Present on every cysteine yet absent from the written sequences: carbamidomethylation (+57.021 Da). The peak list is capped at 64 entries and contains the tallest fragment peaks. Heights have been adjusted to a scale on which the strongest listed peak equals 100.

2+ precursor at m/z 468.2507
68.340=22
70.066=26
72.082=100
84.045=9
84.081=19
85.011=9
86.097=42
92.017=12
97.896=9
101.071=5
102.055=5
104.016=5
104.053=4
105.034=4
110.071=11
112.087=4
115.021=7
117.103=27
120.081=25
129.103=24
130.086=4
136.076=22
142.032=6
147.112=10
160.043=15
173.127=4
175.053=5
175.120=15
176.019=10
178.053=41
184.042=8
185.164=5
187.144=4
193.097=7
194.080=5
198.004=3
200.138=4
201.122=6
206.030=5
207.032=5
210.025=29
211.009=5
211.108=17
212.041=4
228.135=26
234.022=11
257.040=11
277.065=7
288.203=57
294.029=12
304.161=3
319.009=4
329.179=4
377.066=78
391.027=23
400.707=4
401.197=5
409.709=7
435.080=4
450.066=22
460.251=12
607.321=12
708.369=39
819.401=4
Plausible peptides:
- VQTFGDLR, 0.98
Modified residues: none
Formula: C41H66N12O13
Precursor mass error: -0.4 ppm
Bond coverage: 5 of 7
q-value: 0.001
Order not shown by the fragments: V1-Q2, G5-D6
Fragment matches:
175.120: y1
288.203: y2
460.251: y4
607.321: y5
304.161: y5(2+)
708.369: y6
228.135: b2
329.179: b3
819.401: y7-17
409.709: y7-18(2+)
211.108: b2-17
200.138: a2
72.082: imm V
84.045: imm Q-17
86.097: imm L/I
101.071: imm Q
112.087: imm R-17
120.081: imm F

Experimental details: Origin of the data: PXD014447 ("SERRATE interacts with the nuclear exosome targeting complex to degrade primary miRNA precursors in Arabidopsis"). Source organism: Arabidopsis thaliana. The protein sample was treated with trypsin for digestion. Data acquired on Q Exactive.